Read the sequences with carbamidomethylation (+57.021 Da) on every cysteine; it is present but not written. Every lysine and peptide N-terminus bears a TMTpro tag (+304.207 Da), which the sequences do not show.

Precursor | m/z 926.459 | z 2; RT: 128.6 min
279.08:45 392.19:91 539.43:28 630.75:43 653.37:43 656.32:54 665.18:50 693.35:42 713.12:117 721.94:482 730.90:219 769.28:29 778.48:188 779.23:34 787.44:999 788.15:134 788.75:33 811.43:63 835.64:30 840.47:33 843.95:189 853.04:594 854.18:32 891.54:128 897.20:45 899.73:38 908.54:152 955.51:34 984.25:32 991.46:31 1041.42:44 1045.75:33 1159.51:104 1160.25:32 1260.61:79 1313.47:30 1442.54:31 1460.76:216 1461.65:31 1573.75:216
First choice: SFGGGTGSGFTSLLME, 98%
Mods: only the fixed ones
Calculated monoisotopic mass: 1850.9045 Da
Explained intensity: 21%
Bond coverage: 7 of 15
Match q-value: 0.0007
Precursor neutral mass: 1850.903 Da
Termini: one end was not made by the enzyme
Order not shown by the fragments: S1-F2, G5-T6, G7-S8, G9-F10, S12-L14, M15-E16
Fragment ions: b14 1573.75, b13 or y15 1460.76, b10 1159.51, y3 or b1 392.19, b11 1260.61, b6 811.43, y2 279.08, y10 1041.42, b4 653.37, y6 693.35, b8 955.51, y14 1313.47, b2 539.43

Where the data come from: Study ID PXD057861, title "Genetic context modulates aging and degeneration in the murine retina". organism=Mus musculus. Recorded for this sample: material: retina; mixed conditions: nine mouse strains at 4, 12 and 18 months, both sexes, plus pooled carrier channel. Enzyme used for proteolysis: trypsin. Fragmentation was carried out by CID, with Orbitrap Eclipse as the instrument. Fragment masses are of low resolution, good to about 0.5 m/z.